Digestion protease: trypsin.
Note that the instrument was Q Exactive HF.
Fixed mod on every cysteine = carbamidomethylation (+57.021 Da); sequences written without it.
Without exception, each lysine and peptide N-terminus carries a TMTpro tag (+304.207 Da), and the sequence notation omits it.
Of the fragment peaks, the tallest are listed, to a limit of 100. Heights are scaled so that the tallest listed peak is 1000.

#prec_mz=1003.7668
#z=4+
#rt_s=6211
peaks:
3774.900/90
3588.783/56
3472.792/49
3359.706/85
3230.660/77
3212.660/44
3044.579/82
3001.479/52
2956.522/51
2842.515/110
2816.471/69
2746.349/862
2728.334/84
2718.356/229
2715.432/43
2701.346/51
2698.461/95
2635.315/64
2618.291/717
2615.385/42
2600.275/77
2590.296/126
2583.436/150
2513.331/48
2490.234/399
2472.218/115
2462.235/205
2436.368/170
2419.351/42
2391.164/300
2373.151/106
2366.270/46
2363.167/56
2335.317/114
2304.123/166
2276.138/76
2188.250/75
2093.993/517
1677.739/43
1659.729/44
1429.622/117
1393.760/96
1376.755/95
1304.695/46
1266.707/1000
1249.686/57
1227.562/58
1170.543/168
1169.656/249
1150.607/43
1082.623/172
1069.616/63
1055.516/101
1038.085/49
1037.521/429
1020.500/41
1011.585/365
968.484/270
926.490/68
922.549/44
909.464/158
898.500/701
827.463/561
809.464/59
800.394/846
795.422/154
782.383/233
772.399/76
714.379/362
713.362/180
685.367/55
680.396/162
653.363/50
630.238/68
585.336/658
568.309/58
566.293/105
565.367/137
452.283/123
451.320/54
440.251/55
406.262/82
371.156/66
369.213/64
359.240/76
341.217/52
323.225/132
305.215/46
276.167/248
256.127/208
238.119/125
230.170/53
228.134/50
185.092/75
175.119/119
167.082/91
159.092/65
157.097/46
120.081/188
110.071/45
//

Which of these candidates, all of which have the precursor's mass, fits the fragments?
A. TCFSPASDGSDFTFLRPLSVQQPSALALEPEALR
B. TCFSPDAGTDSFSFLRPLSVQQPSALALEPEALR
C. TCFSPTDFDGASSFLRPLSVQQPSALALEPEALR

A (TCFSPASDGSDFTFLRPLSVQQPSALALEPEALR).

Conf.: very high, 99%
Explained peaks: 120.081 [imm(F)], 157.097 [int(SP-CO)], 167.082 [int(SP-H2O)], 175.119 [y1], 185.092 [int(SP)], 228.134 [int(VQ)], 238.119 [int(SPA-H2O)], 256.127 [int(SPA)], 305.215 [tag ion], 359.240 [y3], 369.213 [int(PSAL)], 371.156 [int(PASD)], 406.262 [b1], 440.251 [int(PSALA)], 566.293 [b2], 568.309 [y5-NH3], 585.336 [y5], 653.363 [int(PLSVQQ)], 685.367 [a3], 713.362 [b3], 714.379 [y6], 772.399 [a4], 782.383 [b4-H2O], 800.394 [b4], 827.463 [y7], 898.500 [y8], 968.484 [b6], 1011.585 [y9], 1038.085 [y19++], 1055.516 [b7], 1082.623 [y10], 1169.656 [y11], 1170.543 [b8], 1227.562 [b9], 1249.686 [y12-NH3], 1266.707 [y12], 1376.755 [y13-H2O], 1429.622 [b11], 1659.729 [b13-H2O], 1677.739 [b13], 2093.993 [b16], 2188.250 [y20], 2276.138 [a18], 2304.123 [b18], 2335.317 [y21], 2363.167 [a19], 2373.151 [b19-H2O], 2391.164 [b19], 2419.351 [y22-NH3], 2436.368 [y22], 2462.235 [a20], 2472.218 [b20-H2O], 2490.234 [b20], 2583.436 [y23], 2590.296 [a21], 2600.275 [b21-H2O], 2618.291 [b21], 2698.461 [y24], 2718.356 [a22], 2728.334 [b22-H2O], 2746.349 [b22], 2842.515 [y26], 3001.479 [b25], 3044.579 [y28], 3212.660 [y30], 3588.783 [y33-H2O]